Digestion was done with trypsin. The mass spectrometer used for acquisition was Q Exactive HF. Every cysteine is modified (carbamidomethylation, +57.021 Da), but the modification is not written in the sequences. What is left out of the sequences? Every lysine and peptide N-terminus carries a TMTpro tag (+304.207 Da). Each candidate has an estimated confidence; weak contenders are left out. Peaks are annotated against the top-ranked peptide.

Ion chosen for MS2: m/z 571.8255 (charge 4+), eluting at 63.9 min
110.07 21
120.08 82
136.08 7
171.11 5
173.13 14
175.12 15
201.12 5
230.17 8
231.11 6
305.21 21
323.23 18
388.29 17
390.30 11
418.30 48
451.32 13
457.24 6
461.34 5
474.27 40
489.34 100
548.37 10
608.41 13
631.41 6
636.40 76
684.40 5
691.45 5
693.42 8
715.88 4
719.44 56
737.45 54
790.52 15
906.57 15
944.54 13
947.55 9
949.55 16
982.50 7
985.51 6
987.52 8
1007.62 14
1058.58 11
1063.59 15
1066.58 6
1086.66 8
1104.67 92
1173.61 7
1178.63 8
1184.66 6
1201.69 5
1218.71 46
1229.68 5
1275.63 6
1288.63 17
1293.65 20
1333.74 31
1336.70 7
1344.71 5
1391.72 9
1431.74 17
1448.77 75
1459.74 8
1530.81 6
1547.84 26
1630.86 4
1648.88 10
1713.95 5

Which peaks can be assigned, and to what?
175.12,y1 +R
474.27,y4 +PTT
906.57,y5 +K
1007.62,y6 +T
1104.67,y7 +P
1218.71,y8 +N
1333.74,y9 +D
1448.77,y10 +D
1547.84,y11 +V
1648.88,y12 +T
418.30,b1 +L
489.34,b2 +A
636.40,b3 +F
737.45,b4 +T
1066.58,b7 +VDD
457.24,y4-NH3
1086.66,y7-H2O
1201.69,y8-NH3
1431.74,y10-NH3
715.88,y10-H2O++
1530.81,y11-NH3
1630.86,y12-H2O
719.44,b4-H2O
390.30,a1
461.34,a2
608.41,a3
173.13,internal-TV-CO
201.12,internal-TV
631.41,internal-PTK
120.08,imm F
305.21,whole tag

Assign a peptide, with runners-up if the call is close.
LAFTVDDNPTKPTTR [99%]

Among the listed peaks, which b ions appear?
b1, b2, b3, b4 and b7.